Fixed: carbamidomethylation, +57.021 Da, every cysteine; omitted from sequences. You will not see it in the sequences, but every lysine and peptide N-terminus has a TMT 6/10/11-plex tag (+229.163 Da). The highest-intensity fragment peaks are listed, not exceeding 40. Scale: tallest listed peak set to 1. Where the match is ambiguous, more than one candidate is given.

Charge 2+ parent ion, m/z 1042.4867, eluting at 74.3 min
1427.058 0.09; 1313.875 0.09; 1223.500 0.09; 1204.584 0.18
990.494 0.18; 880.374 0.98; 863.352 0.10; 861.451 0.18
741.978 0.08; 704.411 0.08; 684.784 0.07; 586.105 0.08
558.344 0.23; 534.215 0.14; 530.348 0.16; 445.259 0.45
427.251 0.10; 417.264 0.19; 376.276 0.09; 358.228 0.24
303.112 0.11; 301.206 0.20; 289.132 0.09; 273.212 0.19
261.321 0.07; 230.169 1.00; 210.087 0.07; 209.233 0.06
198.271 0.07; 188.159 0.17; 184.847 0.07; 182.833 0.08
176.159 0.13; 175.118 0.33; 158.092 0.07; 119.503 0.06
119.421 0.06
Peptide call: AGSISSEEVDGSQGNMMR (strong, 90%)
PTMs: only the fixed ones; Molecular formula: C79[13C]4H139N24[15N]O33S2; Calculated mass: 2082.9513 Da; Error: +3.6 ppm; Backbone bonds with an ion: 8 of 17; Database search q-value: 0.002; Organism: Homo sapiens; Residues whose order the peaks leave open: S5-E7, V9-D10, G11-M17
Fragment annotation: 175.118 y(1), 880.374 y(8), 1223.500 y(11), 301.206 b(1), 358.228 b(2), 445.259 b(3), 558.344 b(4), 861.451 b(7), 990.494 b(8), 1204.584 b(10), 158.092 y(1)-NH3, 289.132 y(2)-NH3, 534.215 y(4)-NH3, 863.352 y(8)-NH3, 427.251 b(3)-H2O, 273.212 a(1), 417.264 a(3), 530.348 a(4), 303.112 internal GNM, 230.169 intact tag

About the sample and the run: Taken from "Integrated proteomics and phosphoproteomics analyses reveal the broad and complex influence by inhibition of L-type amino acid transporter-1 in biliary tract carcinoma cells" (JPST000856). Species of origin: Homo sapiens. The sample: strain: KKU-213; material: biliary tract cancer cells; extract: whole proteome. Digestion of the proteins employed trypsin. Mass spectrometer: Q Exactive.